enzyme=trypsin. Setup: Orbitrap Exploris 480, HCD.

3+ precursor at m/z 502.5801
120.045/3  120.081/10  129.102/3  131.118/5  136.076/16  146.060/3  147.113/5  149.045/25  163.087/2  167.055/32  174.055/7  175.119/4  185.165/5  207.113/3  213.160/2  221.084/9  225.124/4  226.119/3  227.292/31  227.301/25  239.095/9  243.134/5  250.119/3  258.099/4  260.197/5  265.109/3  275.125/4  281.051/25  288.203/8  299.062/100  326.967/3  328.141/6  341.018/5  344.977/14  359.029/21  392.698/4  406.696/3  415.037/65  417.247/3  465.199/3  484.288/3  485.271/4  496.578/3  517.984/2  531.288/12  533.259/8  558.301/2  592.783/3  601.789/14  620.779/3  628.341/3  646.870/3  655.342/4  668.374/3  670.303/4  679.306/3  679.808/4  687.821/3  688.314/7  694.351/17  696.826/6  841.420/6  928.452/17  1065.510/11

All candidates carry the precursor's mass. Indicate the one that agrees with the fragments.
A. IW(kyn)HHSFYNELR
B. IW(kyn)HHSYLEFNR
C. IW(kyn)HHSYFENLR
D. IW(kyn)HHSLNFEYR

A
Count of matched b and y ions: 12 for A, 7 for B, 9 for C and 7 for D.

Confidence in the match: high
Annotated peaks:
928.452,y7
694.351,y5
136.076,immonium Y
601.789,y9++
531.288,y4
1065.510,y8
120.081,immonium F
288.203,y2
533.259,y8++
688.314,y10-NH3++
696.826,y10++
841.420,y6
175.119,y1
406.696,b6++
417.247,y3
496.578,prec-H2O+++
687.821,y10-H2O++
465.199,int. W(kyn)HH
592.783,y9-H2O++